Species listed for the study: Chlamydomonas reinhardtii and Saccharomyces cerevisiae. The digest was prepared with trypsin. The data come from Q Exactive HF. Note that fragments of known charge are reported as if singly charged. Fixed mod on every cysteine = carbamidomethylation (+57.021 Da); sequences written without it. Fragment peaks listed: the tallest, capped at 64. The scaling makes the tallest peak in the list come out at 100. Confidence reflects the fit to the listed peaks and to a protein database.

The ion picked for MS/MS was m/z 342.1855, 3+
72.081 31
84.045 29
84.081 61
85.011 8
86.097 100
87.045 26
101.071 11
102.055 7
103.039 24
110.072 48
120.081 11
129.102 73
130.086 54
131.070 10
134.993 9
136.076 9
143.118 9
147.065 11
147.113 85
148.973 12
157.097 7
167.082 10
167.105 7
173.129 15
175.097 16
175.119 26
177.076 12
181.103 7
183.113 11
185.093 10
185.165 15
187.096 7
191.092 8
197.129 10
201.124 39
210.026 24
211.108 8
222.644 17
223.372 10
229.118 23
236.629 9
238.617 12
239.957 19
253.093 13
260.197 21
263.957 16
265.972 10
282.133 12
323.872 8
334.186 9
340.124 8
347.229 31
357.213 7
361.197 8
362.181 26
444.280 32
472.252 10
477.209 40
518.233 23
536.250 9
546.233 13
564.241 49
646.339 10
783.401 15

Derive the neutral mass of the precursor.
In daltons, 1023.535, from (m/z − 1.00728) × 3.

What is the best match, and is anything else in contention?
QLHDSPSLK [99%]

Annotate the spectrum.
84.045 [imm Q-NH3] | 84.081 [imm K-NH3] | 86.097 [imm L/I] | 101.071 [a1] | 110.072 [imm H] | 129.102 [y1-H2O] | 130.086 [y1-NH3] | 147.113 [y1] | 157.097 [int. SP-CO] | 167.082 [int. SP-H2O] | 173.129 [int. SL-CO] | 181.103 [b3-H2O^2] | 183.113 [int. SL-H2O] | 185.093 [int. SP] | 201.124 [int. SL] | 222.644 [y4^2] | 238.617 [b4-H2O^2] | 253.093 [int. HD] | 260.197 [y2] | 282.133 [b5-H2O^2] | 340.124 [int. HDS] | 347.229 [y3] | 361.197 [b3-H2O] | 362.181 [b3-NH3] | 444.280 [y4] | 477.209 [b4-NH3] | 564.241 [b5-NH3] | 646.339 [y6] | 783.401 [y7]

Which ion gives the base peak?
The ion observed at m/z 86.097 is imm L/I. It represents the immonium ion of leucine or isoleucine.

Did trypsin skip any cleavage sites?
No site was missed.

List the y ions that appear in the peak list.
y1, y2, y3, y4, y6 and y7.